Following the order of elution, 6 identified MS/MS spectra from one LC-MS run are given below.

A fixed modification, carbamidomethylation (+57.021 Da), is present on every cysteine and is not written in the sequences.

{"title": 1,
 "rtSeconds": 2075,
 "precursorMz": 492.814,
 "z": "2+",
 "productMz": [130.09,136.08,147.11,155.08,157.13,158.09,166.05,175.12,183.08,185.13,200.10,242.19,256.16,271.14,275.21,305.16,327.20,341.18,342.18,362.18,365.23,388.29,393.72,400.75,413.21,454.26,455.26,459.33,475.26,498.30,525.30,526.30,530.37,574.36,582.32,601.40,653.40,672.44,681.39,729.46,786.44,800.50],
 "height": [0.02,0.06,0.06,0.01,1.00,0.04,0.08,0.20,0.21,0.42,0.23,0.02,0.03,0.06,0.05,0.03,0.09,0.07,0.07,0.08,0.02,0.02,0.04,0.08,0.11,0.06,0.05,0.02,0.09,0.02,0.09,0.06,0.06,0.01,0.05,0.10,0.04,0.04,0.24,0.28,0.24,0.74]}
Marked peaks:
y1-NH3 130.09
y1 147.11
a2 157.13
b2 185.13
AGA internal 200.10
LK internal 242.19
b3 256.16
AGAA internal 271.14
y2 275.21
AAAL internal 327.20
y8^2 365.23
y3 388.29
y9^2 400.75
b6 455.26
y4 459.33
a7 498.30
b7 526.30
y5 530.37
y6 601.40
y7 672.44
y8 729.46
y9 800.50
ID: AIAGAAAALKK (prob. 99%)

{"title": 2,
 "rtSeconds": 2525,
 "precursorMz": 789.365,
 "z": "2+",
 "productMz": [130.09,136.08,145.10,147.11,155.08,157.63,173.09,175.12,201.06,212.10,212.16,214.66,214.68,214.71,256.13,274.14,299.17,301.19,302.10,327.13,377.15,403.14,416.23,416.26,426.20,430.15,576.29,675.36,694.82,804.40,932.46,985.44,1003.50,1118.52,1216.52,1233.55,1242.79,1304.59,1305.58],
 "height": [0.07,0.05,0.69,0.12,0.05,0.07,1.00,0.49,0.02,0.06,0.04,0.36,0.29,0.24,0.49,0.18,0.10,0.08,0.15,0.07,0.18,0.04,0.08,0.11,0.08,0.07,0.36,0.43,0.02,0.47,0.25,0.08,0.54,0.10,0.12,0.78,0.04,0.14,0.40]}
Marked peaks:
a2 145.10
b2-H2O 155.08
b2 173.09
y1 175.12
b3-H2O 256.13
b3 274.14
ADD internal 302.10
TADD internal 403.14
y4 416.26
DDAQ internal 430.15
y5 576.29
y6 675.36
y7 804.40
y8 932.46
y9 1003.50
y10 1118.52
y11-NH3 1216.52
y11 1233.55
y12 1304.59
ID: TATADDAQEVCGAIR (prob. 99%)

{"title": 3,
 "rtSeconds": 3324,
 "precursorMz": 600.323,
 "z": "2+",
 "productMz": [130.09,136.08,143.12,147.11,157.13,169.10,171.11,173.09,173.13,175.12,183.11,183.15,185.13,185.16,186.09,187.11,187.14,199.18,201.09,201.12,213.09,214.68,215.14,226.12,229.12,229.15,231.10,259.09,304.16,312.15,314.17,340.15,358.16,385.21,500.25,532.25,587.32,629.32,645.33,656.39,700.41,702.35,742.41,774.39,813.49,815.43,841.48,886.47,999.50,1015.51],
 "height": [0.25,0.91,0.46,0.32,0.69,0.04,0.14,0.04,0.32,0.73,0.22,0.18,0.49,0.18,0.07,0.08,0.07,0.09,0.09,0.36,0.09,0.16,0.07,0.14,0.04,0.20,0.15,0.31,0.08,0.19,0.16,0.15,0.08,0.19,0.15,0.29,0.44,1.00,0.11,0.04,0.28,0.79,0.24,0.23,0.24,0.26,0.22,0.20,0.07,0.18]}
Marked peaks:
a2 157.13
y1 175.12
b2 185.13
b3 314.17
b4 385.21
y5 532.25
y6 645.33
y7 702.35
y8 815.43
y9 886.47
y10 1015.51
ID: AIEALGLGENGR (prob. 99%)

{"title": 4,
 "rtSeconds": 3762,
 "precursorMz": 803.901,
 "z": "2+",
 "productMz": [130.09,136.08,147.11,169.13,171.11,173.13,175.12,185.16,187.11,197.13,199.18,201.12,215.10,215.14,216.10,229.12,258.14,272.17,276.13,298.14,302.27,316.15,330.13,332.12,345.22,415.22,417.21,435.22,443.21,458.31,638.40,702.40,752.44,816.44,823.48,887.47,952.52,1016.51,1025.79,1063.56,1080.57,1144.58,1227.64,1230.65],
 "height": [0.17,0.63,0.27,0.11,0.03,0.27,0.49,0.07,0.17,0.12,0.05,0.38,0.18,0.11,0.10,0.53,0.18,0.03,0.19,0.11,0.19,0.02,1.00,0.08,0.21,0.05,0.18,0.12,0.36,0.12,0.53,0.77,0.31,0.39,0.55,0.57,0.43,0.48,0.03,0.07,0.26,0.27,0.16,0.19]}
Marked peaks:
y1 175.12
a2 201.12
b2 229.12
b3-H2O 298.14
b3 316.15
y3 345.22
y4 458.31
y6-CH4SO 638.40
y6 702.40
y7-CH4SO 752.44
y7 816.44
y8-CH4SO 823.48
y8 887.47
y9-CH4SO 952.52
y9 1016.51
y10-CH4SO 1080.57
y10 1144.58
y11-CH4SO 1227.64
ID: LDSFQEANPM[Oxidation]LGLR (prob. 99%)

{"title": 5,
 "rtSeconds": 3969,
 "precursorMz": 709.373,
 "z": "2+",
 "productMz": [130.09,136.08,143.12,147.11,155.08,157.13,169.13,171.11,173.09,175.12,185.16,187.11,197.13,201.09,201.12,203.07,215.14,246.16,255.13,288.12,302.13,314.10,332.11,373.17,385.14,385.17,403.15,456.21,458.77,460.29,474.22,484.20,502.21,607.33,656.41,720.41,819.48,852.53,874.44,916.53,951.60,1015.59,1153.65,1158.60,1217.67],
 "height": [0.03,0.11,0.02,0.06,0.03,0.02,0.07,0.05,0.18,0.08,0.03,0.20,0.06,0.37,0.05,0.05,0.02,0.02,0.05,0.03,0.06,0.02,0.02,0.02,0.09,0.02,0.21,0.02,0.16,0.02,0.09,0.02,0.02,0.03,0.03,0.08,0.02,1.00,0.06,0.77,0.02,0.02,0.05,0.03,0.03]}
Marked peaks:
VP-CO internal 169.13
a2 173.09
y1 175.12
VP internal 197.13
b2 201.09
SD internal 203.07
LT internal 215.14
y2 246.16
b3 288.12
SDV internal 302.13
ESD-H2O internal 314.10
ESD internal 332.11
b4-H2O 385.14
b4 403.15
y8^2 458.77
y4 460.29
a5 474.22
b5-H2O 484.20
b5 502.21
y5 607.33
y6-CH4SO 656.41
y6 720.41
y7 819.48
y8-CH4SO 852.53
y8 916.53
y9-CH4SO 951.60
y9 1015.59
y11-CH4SO 1153.65
y11 1217.67
ID: AESDVPVIM[Oxidation]LTAR (prob. 99%)

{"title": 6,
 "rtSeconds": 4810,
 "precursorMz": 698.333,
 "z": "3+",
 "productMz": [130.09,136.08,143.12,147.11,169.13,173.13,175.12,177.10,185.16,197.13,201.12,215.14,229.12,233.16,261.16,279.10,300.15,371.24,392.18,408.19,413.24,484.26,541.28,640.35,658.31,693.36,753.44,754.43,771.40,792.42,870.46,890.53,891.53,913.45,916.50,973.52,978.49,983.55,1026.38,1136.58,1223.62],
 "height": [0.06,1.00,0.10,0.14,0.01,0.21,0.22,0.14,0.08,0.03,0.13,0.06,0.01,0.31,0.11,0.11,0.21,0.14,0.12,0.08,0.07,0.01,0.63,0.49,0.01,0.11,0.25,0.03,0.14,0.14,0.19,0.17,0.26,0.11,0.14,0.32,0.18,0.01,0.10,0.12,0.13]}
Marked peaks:
imm. Y 136.08
y1 175.12
a2 233.16
b2 261.16
b3 408.19
y4 484.26
y5 541.28
y6 640.35
y7 753.44
y8 916.50
y9 973.52
y10 1136.58
y11 1223.62
ID: FLM[Oxidation]GFEESYGYLVGTHAR (prob. 99%)

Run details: Peptides were produced with trypsin as the protease. The instrument in this experiment was Q Exactive.